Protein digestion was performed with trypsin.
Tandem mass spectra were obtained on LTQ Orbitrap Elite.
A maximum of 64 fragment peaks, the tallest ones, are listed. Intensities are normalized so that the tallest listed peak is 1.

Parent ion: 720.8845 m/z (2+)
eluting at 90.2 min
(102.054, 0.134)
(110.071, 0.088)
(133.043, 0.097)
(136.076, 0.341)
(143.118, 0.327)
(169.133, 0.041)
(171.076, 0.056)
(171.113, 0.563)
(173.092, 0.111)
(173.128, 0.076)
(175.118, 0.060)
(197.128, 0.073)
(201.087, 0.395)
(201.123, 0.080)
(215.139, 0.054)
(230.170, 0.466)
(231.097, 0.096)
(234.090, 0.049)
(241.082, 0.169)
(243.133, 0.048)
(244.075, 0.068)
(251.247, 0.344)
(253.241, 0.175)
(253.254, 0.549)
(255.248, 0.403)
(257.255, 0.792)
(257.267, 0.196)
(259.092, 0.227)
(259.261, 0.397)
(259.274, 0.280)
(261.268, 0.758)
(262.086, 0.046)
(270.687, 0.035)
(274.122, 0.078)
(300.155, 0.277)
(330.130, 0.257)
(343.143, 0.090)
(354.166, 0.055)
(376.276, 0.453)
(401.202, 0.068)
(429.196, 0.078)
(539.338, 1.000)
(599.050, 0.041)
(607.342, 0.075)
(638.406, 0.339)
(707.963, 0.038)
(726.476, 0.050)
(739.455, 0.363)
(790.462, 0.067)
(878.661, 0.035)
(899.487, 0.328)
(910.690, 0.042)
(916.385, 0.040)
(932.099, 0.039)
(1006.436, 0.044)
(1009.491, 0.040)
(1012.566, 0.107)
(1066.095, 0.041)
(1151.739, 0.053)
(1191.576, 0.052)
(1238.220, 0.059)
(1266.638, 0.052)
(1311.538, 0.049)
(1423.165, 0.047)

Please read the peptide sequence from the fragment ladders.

Precursor record: m/z 720.8845 | charge 2+ | neutral mass 1439.754 Da.

The y ladder begins at 19.018 (water plus a proton) and is read from the C-terminus:
y1 376.276: +357.258 = K(+229.16)
y2 539.338: +163.062 = Y
y3 638.406: +99.068 = V
y4 739.455: +101.049 = T
y5 899.487: +160.032 = C(+57.02)
y6 1012.566: +113.079 = L/I
MH+ - last y ion: 428.20 = an unread stretch

b series, read from the N-terminus, starting from a proton (1.007):
b2 171.113: +170.106 = perhaps A + V, or G + L/I (order unknown)
b3 300.155: +129.042 = E
b4 429.196: +129.041 = E

So far the sequence reads {170.106}EELC[Carbamidomethyl]TVYK[TMT6plex], with masses in place of the unread parts. L is written for L/I.

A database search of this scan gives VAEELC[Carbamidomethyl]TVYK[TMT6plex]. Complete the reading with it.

The gap of 170.106 is VA, calculated 170.106.
The peptide's calculated mass is 1439.753 Da.

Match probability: 99%
Labelled peaks: 102.054 [Imm-E]; 133.043 [Imm-C(cam)]; 136.076 [Imm-Y]; 143.118 [a2]; 171.113 [b2]; 230.170 [tag ion]; 300.155 [b3]; 330.130 [int(AEE)]; 376.276 [y1]; 401.202 [a4]; 429.196 [b4]; 539.338 [y2]; 638.406 [y3]; 739.455 [y4]; 899.487 [y5]; 1012.566 [y6]